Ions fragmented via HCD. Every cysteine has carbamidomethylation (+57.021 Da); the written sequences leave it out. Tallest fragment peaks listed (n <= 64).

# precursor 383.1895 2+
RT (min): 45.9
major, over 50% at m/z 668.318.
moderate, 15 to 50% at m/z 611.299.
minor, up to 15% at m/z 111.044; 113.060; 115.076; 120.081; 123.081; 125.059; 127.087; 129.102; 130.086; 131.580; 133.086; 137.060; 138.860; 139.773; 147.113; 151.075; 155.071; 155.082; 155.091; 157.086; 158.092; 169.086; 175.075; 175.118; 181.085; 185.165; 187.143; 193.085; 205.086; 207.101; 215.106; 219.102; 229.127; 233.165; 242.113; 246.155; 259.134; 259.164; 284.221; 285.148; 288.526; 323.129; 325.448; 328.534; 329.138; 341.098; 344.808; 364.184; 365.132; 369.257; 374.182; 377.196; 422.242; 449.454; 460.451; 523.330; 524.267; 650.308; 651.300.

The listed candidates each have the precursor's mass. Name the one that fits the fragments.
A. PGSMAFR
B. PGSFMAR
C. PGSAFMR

PGSFMAR (B).

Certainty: firm, 99%
Identified fragments:
- y6, 668.318
- y5, 611.299
- b2, 155.082
- imm. F, 120.081
- y4, 524.267
- y1, 175.118
- y6-H2O, 650.308
- y3, 377.196
- a2, 127.087
- b3, 242.113
- y6-NH3, 651.300
- y1-NH3, 158.092
- y2, 246.155
- prec-H2O++, 374.182
- y2-NH3, 229.127